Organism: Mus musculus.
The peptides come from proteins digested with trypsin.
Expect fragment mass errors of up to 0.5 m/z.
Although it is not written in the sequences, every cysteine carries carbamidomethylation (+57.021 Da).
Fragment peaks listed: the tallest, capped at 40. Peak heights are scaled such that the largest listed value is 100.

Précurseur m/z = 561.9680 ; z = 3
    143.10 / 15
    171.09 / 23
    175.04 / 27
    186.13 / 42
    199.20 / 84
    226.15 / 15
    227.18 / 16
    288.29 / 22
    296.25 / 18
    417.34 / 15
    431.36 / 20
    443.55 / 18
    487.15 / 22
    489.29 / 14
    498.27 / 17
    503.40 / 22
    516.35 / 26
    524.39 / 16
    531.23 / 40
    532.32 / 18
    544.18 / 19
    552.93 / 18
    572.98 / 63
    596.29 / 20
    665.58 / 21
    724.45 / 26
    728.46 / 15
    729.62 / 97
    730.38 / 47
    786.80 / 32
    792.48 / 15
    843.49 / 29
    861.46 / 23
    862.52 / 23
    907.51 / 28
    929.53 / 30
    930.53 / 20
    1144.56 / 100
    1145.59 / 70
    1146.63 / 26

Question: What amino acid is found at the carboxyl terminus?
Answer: That is arginine (R).

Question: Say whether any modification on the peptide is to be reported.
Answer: No reportable modification.

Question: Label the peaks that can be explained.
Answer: 175.04 y1 | 596.29 y4 | 724.45 y5 | 861.46 y6 | 431.36 y6++ | 1144.56 y8 | 572.98 y8++ | 665.58 y10++ | 729.62 y12++ | 227.18 b2 | 843.49 y6-H2O | 199.20 a2 | 524.39 y7++ or y13+++ | 1145.59 y8 iso1

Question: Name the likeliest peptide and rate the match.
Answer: IIGAGKPWHKNCFR
How sure: very strong

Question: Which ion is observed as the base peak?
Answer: The peak at m/z 1144.56 comes from y8, that is, the last 8 residues (PWHKNCFR), charge 1+.